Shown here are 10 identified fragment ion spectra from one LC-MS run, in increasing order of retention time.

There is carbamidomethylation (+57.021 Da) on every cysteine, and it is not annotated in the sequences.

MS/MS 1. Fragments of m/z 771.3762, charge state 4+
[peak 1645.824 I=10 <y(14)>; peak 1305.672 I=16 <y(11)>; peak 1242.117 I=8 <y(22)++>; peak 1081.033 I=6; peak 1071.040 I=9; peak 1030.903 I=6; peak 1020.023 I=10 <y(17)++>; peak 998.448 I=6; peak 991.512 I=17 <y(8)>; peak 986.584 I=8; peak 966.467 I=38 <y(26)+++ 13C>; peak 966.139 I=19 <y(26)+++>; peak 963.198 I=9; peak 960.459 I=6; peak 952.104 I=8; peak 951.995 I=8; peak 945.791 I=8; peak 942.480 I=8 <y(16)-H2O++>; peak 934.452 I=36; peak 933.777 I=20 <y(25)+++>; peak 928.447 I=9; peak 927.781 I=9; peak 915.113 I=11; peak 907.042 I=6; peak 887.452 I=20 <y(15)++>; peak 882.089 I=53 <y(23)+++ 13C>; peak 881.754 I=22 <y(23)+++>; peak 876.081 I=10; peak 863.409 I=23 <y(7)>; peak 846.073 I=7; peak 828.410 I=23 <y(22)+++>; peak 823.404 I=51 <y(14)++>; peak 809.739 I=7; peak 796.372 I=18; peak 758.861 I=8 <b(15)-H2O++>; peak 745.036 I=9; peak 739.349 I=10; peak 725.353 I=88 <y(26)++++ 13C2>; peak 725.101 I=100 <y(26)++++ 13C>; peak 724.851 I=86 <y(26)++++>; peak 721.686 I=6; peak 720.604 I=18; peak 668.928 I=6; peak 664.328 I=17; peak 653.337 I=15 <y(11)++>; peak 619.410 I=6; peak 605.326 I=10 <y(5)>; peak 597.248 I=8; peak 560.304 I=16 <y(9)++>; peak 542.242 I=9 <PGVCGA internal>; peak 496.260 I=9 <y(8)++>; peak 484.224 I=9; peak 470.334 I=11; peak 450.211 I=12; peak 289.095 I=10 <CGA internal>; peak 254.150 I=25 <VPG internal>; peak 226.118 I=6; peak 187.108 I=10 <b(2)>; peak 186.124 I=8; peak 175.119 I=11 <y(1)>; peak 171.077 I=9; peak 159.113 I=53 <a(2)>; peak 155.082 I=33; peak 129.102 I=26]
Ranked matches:
1) SVPGVCGASQTHQKPQN(deam)GEKKEESLTER - 85%
2) SVPGVCGASQTHQKPQ(deam)NGEKKEESLTER - 5%
Positional isomers that this scan does not fully resolve.

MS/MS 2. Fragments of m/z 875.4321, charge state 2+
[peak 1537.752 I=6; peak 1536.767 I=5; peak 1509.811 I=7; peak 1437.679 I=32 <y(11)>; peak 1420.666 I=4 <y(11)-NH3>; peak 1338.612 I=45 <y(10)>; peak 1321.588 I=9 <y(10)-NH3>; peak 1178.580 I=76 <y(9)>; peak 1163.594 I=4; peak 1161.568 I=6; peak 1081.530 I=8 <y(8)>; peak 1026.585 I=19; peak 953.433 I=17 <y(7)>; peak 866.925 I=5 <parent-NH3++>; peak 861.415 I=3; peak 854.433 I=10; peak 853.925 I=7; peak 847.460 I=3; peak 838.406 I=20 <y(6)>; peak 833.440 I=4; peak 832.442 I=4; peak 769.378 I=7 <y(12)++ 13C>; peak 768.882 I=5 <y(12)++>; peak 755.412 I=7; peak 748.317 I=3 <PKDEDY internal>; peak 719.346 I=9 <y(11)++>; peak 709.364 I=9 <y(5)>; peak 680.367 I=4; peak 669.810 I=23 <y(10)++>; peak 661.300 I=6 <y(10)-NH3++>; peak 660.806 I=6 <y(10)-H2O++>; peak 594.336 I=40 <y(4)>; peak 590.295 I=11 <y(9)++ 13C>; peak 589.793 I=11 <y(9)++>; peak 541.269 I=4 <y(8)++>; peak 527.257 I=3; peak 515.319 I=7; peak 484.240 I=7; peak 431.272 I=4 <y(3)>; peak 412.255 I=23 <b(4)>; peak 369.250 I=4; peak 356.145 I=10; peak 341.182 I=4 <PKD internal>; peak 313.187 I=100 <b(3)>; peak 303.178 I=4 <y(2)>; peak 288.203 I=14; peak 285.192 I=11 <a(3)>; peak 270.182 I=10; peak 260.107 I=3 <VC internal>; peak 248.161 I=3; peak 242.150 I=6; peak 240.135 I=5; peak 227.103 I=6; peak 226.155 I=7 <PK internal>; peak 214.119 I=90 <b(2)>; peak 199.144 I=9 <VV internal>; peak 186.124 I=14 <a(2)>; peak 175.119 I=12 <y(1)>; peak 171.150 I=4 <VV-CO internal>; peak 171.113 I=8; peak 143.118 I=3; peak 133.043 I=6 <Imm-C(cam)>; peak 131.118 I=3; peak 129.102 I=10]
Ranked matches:
1) (carb)-AVVVCPKDEDYKQR - 99%

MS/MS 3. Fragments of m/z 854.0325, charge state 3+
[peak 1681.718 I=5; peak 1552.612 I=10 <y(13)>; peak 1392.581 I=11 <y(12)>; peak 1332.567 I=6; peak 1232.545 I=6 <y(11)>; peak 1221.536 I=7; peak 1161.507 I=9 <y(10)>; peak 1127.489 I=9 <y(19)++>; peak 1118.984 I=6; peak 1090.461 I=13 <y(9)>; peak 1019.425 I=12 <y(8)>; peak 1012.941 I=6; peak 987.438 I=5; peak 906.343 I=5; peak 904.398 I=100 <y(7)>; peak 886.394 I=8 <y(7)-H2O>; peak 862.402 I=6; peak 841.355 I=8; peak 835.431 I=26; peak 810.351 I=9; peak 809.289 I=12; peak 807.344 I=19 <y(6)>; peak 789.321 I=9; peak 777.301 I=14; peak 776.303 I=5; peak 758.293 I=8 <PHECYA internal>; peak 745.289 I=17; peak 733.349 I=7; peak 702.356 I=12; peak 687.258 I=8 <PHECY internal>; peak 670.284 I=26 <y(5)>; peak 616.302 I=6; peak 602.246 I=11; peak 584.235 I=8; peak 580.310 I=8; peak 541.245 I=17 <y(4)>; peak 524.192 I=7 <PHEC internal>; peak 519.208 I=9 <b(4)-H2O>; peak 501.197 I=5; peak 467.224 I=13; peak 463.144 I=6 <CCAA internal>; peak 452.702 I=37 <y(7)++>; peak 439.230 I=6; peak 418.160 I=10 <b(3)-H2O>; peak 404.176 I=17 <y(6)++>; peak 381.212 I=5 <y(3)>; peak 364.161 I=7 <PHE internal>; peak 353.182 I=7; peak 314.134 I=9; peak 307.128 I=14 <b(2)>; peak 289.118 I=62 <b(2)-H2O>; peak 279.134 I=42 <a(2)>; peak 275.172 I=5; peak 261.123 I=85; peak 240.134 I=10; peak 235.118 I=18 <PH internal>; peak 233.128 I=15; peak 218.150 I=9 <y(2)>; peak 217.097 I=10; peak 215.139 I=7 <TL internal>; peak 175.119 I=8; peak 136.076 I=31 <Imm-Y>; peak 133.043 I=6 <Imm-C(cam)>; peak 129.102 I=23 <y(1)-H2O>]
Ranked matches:
1) (ac)-TYETTLEKCCAAADPHECYAK - 99%

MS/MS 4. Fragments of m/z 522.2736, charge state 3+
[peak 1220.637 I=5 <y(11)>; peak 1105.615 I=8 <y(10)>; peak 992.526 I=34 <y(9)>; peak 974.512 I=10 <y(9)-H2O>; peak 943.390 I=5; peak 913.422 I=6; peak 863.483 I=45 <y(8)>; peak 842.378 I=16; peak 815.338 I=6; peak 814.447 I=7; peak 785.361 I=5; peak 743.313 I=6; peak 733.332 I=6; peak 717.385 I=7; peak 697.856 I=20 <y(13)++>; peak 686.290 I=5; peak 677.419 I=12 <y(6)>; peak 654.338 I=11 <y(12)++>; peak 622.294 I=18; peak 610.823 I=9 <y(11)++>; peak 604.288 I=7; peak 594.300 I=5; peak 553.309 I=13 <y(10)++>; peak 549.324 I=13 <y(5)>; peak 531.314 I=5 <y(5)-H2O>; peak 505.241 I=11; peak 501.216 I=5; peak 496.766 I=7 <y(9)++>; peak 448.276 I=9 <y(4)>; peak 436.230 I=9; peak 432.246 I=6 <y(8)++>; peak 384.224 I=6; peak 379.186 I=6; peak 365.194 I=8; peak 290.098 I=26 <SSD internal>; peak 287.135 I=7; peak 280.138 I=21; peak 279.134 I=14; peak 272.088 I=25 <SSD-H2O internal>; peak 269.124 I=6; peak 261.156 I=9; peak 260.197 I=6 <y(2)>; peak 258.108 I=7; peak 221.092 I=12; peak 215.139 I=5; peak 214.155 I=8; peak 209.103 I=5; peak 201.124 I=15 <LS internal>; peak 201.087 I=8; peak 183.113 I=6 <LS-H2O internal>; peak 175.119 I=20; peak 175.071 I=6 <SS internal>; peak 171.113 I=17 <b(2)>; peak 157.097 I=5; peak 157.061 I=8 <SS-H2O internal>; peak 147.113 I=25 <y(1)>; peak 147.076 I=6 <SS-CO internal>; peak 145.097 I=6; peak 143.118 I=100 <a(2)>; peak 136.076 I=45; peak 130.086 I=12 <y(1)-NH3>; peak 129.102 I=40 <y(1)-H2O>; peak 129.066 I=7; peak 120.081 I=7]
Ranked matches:
1) GLSSDLEGEKTTSLK - 99%

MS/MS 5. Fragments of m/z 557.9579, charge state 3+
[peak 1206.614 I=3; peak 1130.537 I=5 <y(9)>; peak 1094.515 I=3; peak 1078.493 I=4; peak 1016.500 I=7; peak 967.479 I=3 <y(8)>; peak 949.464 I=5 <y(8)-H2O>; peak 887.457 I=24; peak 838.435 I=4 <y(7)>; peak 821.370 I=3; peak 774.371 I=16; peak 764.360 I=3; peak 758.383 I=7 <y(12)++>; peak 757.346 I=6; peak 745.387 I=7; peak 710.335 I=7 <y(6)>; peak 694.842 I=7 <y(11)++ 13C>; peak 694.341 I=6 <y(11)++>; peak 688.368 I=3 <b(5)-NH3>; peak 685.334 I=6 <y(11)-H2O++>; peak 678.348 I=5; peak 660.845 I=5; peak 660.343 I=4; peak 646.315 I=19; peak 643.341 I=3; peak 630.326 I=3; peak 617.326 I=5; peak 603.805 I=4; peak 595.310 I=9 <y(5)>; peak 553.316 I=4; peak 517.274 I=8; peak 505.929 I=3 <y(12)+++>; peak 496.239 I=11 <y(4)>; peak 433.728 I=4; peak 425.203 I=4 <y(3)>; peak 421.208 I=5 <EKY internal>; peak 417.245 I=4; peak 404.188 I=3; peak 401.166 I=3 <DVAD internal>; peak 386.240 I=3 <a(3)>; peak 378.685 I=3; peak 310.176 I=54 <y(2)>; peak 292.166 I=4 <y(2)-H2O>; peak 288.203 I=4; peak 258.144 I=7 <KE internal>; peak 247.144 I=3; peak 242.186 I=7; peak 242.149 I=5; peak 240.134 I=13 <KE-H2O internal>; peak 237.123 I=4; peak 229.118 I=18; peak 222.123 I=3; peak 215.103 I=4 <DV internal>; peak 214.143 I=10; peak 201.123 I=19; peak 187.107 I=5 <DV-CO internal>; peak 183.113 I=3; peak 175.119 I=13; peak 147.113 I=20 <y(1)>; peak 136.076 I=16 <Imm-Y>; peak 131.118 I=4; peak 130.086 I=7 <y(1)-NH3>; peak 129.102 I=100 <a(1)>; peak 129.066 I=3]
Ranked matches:
1) (carb)-LKEKYEKDVADYK - 99%

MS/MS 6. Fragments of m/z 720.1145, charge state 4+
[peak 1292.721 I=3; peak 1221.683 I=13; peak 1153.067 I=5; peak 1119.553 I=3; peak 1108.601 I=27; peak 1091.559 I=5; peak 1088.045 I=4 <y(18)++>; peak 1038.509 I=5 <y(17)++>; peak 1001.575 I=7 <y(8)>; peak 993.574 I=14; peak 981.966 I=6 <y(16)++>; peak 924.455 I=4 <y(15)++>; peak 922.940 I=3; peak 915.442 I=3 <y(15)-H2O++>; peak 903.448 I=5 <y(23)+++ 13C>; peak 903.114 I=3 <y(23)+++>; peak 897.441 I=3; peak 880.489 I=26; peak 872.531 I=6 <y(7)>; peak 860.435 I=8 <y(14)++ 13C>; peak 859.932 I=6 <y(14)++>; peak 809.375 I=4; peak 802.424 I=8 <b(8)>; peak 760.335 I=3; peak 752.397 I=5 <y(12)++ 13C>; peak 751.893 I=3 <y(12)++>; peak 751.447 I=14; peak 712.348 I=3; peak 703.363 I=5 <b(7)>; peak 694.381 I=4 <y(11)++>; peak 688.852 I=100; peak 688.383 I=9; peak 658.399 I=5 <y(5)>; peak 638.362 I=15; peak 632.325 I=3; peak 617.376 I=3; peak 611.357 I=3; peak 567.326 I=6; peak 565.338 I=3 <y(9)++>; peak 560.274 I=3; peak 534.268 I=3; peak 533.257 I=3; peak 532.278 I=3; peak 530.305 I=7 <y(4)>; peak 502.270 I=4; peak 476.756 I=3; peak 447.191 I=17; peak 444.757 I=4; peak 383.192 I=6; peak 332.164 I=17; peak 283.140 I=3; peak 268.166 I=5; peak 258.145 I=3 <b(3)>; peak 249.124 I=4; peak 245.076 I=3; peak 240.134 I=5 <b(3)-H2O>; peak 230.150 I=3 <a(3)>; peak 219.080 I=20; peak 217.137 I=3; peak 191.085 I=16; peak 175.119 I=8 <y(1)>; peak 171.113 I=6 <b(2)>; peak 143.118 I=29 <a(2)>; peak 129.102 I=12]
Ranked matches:
1) GISSTKEVLDEDTDEEKETLKNQLR - 99%

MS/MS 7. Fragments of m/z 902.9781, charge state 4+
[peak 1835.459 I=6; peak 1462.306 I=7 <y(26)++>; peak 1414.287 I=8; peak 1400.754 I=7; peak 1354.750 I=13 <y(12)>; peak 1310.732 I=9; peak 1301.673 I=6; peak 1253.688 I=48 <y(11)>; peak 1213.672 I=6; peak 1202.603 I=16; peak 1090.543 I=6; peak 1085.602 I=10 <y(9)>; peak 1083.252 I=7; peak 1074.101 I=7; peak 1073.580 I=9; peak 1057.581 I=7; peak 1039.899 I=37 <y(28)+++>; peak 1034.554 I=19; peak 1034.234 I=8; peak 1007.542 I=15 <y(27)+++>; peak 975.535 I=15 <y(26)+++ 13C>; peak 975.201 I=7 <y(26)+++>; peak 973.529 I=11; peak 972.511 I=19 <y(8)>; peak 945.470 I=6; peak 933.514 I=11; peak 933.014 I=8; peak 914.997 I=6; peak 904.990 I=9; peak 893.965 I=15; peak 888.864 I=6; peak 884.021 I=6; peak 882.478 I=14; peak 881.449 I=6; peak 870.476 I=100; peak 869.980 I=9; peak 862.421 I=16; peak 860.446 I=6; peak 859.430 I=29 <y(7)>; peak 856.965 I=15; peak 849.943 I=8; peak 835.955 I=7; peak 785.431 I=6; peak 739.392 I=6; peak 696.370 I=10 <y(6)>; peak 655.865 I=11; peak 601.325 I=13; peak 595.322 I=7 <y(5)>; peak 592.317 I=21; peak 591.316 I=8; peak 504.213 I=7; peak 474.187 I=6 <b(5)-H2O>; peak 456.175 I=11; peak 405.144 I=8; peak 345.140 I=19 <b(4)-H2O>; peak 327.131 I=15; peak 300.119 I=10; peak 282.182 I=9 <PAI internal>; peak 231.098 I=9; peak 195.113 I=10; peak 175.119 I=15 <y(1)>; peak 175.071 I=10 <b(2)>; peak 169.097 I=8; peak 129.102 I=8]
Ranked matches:
1) SSSTEPPPPVRQEPSPKPNNKTPAILYTYSGLR - 90%

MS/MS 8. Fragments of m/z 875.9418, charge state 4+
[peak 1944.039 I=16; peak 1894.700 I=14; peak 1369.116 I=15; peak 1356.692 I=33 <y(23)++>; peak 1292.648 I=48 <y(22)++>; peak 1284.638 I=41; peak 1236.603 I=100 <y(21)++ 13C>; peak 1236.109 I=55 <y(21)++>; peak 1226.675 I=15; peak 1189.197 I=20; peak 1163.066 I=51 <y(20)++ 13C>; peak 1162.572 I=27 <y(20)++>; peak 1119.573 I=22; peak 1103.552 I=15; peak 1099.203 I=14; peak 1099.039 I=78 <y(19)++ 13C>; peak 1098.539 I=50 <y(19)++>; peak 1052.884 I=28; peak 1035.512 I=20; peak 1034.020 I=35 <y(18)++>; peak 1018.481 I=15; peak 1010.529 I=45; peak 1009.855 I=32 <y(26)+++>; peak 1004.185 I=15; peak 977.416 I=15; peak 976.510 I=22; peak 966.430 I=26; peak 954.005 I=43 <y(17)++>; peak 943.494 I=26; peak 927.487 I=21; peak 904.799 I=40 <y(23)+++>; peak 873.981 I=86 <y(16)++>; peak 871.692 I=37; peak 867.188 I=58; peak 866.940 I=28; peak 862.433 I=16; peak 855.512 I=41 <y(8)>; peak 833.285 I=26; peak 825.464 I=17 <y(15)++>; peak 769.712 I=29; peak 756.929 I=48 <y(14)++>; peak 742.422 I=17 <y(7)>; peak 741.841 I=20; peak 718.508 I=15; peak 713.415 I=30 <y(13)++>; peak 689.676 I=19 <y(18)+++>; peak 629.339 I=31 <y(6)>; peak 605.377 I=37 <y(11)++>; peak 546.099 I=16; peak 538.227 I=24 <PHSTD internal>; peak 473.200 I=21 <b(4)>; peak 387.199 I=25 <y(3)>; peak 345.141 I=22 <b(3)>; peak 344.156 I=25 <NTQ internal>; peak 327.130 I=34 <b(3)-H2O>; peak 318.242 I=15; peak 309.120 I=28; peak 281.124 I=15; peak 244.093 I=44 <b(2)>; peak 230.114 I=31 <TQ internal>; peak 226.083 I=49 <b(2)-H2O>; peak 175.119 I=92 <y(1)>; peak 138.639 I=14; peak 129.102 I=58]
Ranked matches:
1) ENTQTTIKLFQECCPHSTDRVVLIGGKPDR isolated at M+1 - 90%

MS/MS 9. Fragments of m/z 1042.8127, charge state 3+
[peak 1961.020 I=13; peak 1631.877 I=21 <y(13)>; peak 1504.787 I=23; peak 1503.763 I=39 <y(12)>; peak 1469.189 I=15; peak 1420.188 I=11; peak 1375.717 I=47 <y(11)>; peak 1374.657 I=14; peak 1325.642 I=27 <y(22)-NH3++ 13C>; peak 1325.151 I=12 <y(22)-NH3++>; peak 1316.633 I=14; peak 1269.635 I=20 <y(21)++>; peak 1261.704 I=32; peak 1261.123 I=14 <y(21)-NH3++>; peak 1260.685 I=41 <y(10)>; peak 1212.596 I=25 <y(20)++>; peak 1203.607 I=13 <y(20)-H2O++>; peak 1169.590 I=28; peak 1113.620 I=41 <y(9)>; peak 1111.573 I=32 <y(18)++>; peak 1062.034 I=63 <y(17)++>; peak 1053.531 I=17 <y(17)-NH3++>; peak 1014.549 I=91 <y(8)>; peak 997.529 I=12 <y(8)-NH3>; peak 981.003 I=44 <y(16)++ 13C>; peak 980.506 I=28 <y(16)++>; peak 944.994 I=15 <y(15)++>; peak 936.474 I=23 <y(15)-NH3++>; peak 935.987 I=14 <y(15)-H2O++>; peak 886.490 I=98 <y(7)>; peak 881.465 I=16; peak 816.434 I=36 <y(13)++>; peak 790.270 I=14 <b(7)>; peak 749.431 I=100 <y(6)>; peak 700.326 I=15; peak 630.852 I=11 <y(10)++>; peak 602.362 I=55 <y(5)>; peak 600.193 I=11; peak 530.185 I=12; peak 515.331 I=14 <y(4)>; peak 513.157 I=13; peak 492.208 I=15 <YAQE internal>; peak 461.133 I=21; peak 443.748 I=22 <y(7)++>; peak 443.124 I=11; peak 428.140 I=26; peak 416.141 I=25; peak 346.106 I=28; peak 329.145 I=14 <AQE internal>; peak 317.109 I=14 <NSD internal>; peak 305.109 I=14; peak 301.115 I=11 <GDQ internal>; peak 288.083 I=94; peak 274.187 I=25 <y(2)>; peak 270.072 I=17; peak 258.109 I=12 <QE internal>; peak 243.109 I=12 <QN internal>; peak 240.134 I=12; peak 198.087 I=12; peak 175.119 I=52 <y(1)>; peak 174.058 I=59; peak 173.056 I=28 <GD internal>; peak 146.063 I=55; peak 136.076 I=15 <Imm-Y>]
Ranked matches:
1) (carb)-MNGDQNSDVYAQEKQDFVQHFSQIVR - 99%

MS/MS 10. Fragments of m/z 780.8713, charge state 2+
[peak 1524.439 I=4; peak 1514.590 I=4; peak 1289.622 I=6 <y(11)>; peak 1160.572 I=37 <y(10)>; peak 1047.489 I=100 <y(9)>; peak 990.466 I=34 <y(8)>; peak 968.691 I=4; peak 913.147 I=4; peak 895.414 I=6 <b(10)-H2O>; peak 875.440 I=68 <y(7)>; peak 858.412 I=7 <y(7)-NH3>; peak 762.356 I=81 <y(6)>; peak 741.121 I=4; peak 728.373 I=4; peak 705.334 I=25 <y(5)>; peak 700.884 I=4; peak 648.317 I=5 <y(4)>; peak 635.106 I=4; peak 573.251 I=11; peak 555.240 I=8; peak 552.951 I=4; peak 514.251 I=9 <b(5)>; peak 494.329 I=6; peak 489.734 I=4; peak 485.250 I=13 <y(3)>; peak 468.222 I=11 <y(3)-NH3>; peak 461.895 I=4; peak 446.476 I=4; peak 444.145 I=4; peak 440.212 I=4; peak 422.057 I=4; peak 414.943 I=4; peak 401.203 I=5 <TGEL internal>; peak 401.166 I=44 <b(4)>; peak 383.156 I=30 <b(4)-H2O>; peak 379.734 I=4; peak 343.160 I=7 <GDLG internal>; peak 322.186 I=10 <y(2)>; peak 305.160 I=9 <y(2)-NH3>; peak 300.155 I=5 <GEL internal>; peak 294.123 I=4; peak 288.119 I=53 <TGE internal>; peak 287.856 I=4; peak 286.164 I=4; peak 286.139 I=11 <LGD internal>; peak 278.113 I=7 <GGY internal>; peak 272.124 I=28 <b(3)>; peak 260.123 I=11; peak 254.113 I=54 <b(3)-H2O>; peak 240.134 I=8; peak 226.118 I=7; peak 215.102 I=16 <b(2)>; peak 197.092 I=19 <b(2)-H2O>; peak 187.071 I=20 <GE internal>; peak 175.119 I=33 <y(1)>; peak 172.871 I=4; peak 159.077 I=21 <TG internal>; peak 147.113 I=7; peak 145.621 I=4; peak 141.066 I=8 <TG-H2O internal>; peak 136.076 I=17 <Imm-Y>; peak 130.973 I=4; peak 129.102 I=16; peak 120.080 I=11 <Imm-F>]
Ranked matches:
1) (ac)-ATGELGDLGGYYFR - 99%

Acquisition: The sample analysed here came from Homo sapiens. Experimental condition: clinical group: histologically normal; time: fetal; material: ovary; extract: basic reversed-phase peptide fractionation; method: basic reversed-phase fractionation, LTQ Orbitrap Elite; fraction: 20. Protein digestion was performed with trypsin. The spectra were recorded with HCD fragmentation.